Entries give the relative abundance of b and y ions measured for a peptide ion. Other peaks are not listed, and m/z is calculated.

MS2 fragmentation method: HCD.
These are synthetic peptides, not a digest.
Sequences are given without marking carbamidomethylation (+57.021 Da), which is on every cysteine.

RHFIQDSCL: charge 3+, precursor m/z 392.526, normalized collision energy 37
<peaks>
132.102 | 37.6 (y1)
147.587 | 2.9 (b2++)
221.121 | 24.1 (b3++)
277.664 | 11.3 (b4++)
292.133 | 2.8 (y2)
294.167 | 55.9 (b2)
341.693 | 13.5 (b5++)
399.206 | 13.4 (b6++)
441.236 | 100.0 (b3)
554.320 | 72.7 (b4)
682.378 | 11.9 (b5)
797.405 | 30.4 (b6)
</peaks>

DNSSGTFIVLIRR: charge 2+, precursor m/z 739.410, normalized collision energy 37
<peaks>
175.119 | 52.0 (y1)
230.077 | 35.2 (b2)
317.109 | 8.6 (b3)
331.220 | 4.0 (y2)
385.274 | 3.3 (y6++)
444.304 | 4.0 (y3)
458.808 | 4.8 (y7++)
461.163 | 1.1 (b5)
509.332 | 5.2 (y8++)
537.843 | 7.3 (y9++)
557.388 | 9.4 (y4)
562.210 | 1.2 (b6)
581.359 | 11.7 (y10++)
624.875 | 12.7 (y11++)
656.457 | 11.8 (y5)
681.896 | 100.0 (y12++)
709.279 | 2.3 (b7)
769.541 | 10.6 (y6)
822.363 | 1.0 (b8)
916.609 | 7.9 (y7)
1017.657 | 3.0 (y8)
1074.678 | 9.3 (y9)
1161.710 | 4.4 (y10)
1248.742 | 1.0 (y11)
1303.700 | 5.7 (b12)
</peaks>

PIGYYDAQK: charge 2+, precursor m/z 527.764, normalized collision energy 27
<peaks>
147.113 | 5.6 (y1)
211.144 | 33.4 (b2)
268.166 | 7.0 (b3)
275.171 | 2.8 (y2)
346.208 | 10.1 (y3)
394.185 | 0.4 (y6++)
431.229 | 3.6 (b4)
461.235 | 3.2 (y4)
479.237 | 2.0 (y8++)
594.292 | 1.6 (b5)
624.299 | 10.5 (y5)
709.319 | 5.5 (b6)
780.356 | 1.2 (b7)
787.362 | 5.8 (y6)
844.384 | 100.0 (y7)
908.415 | 1.3 (b8)
957.468 | 21.0 (y8)
</peaks>

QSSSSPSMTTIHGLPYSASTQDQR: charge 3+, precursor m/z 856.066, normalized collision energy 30
<peaks>
175.119 | 4.8 (y1)
216.098 | 19.0 (b2)
303.178 | 43.9 (y2)
576.768 | 14.1 (y10++)
730.350 | 16.5 (y13++)
734.343 | 10.3 (y6)
805.380 | 5.9 (y7)
892.412 | 22.4 (y8)
953.460 | 3.4 (y17++)
996.976 | 14.4 (y18++)
1045.502 | 52.1 (y19++)
1055.475 | 4.0 (y9)
1089.018 | 6.0 (y20++)
1132.534 | 4.9 (y21++)
1152.528 | 100.0 (y10)
1176.050 | 4.7 (y22++)
1265.612 | 4.8 (y11)
1322.634 | 27.1 (y12)
1459.692 | 14.9 (y13)
</peaks>

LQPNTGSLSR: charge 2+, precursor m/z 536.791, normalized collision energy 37
<peaks>
175.119 | 4.1 (y1)
242.150 | 14.1 (b2)
262.151 | 1.9 (y2)
367.693 | 0.1 (y7++)
375.235 | 2.0 (y3)
416.220 | 7.9 (y8++)
462.267 | 3.2 (y4)
519.289 | 9.6 (y5)
611.315 | 0.4 (b6)
620.336 | 15.6 (y6)
734.379 | 16.5 (y7)
831.432 | 100.0 (y8)
959.490 | 0.1 (y9)
</peaks>

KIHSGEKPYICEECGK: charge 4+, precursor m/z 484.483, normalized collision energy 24
<peaks>
127.087 | 0.8 (b3+++)
147.113 | 6.3 (y1)
182.586 | 1.7 (y3++)
190.126 | 8.6 (b3++)
204.134 | 14.3 (y2)
233.642 | 4.7 (b4++)
242.186 | 1.5 (b2)
247.107 | 1.8 (y4++)
262.153 | 1.7 (b5++)
311.629 | 2.7 (y5++)
326.674 | 1.8 (b6++)
347.522 | 5.5 (b9+++)
364.165 | 34.9 (y3)
379.245 | 22.8 (b3)
385.217 | 24.7 (b10+++)
390.722 | 2.8 (b7++)
391.644 | 59.0 (y6++)
438.561 | 21.8 (b11+++)
448.186 | 8.2 (y7++)
481.575 | 17.5 (b12+++)
493.208 | 64.8 (y4)
519.562 | 10.2 (y13+++)
520.780 | 31.7 (b9++)
524.589 | 6.6 (b13+++)
565.248 | 7.7 (y14+++)
577.322 | 45.8 (b10++)
596.940 | 6.7 (b15+++)
602.943 | 25.3 (y15+++)
622.250 | 100.0 (y5)
642.292 | 7.8 (y10++)
652.341 | 4.8 (b6)
657.337 | 12.6 (b11++)
706.813 | 3.6 (y11++)
721.858 | 10.4 (b12++)
735.324 | 13.8 (y12++)
778.840 | 13.5 (y13++)
782.281 | 96.4 (y6)
786.380 | 5.5 (b13++)
895.365 | 5.0 (y7)
1155.481 | 2.1 (y9)
</peaks>

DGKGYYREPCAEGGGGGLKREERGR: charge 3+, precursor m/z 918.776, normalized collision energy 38
<peaks>
173.056 | 6.9 (b2)
175.119 | 83.9 (y1)
232.140 | 66.1 (y2)
358.172 | 41.6 (b4)
388.242 | 30.3 (y3)
517.284 | 25.0 (y4)
521.235 | 23.7 (b5)
579.329 | 8.6 (y10++)
613.767 | 9.8 (b10++)
646.327 | 16.3 (y5)
664.861 | 63.1 (y13++)
840.400 | 32.5 (b7)
893.442 | 100.0 (y17++)
969.442 | 31.9 (b8)
1055.000 | 12.5 (b20++)
1119.521 | 14.5 (b21++)
1184.043 | 19.1 (b22++)
</peaks>